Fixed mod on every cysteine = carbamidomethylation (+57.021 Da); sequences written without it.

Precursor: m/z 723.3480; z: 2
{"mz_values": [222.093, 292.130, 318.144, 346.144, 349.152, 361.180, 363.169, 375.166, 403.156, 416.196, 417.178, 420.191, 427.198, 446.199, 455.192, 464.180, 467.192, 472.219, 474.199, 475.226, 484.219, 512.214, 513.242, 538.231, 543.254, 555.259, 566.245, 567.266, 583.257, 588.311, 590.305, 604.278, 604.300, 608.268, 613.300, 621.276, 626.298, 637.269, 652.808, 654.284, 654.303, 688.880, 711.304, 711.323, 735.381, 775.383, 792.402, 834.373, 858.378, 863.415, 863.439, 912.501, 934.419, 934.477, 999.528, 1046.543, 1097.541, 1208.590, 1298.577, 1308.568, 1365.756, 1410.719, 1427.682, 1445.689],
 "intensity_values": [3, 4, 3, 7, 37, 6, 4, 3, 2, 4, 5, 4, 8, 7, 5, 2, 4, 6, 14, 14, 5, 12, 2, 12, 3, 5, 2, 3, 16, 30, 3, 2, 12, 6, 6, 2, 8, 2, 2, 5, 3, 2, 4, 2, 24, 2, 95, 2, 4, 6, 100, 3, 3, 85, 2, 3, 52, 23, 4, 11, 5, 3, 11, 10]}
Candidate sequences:
#1 GYQYAAGFLNEGR	0.99
Modified residues: none; Chemical formula: C65H92N18O20; Theoretical neutral mass: 1444.6735 Da; Error: +5.5 ppm; Intensity explained: 74%; Backbone bonds with an ion: 9 of 12; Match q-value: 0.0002; Observed mass: 1444.681 Da
Peak annotations: 292.130 (YQ internal), 349.152 (b3), 361.180 (y3), 363.169 (QYA internal), 455.192 (YQY internal), 475.226 (y4), 484.219 (a4), 512.214 (b4), 555.259 (a5), 583.257 (b5), 588.311 (y5), 604.300 (y11-18^2+), 613.300 (y11^2+), 626.298 (a6), 637.269 (b6-17), 654.284 (b6), 711.304 (b7), 735.381 (y6), 775.383 (y7-17), 792.402 (y7), 858.378 (b8), 863.439 (y8), 934.477 (y9), 1097.541 (y10), 1445.689 (precursor)

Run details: The peptides come from proteins digested with trypsin. The data come from timsTOF Pro.